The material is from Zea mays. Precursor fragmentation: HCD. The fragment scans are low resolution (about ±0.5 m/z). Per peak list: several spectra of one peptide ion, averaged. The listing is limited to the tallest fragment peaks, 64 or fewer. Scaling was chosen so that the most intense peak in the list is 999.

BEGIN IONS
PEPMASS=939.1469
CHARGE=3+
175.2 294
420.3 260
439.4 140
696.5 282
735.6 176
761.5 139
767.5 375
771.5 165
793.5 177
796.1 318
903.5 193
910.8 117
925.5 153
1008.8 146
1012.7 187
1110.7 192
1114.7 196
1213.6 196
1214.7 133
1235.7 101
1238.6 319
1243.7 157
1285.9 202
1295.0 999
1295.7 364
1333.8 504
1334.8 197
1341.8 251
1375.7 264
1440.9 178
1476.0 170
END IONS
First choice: VQFSSDQSHLLVVHETQLAIYDASK 0.90
PTMs: none; Formula: C125H195N33O41; Calculated mass: 2814.4188 Da; Intensity explained: 46%; Cleavages seen: 9 of 24
Fragment ions:
1295.0 → y23²⁺
767.5 → y7
1238.6 → y11
696.5 → y6
1375.7 → y12
420.3 → y4
1341.8 → b12
1285.9 → y23-H2O²⁺
1012.7 → y18²⁺
1440.9 → b13
1008.8 → y9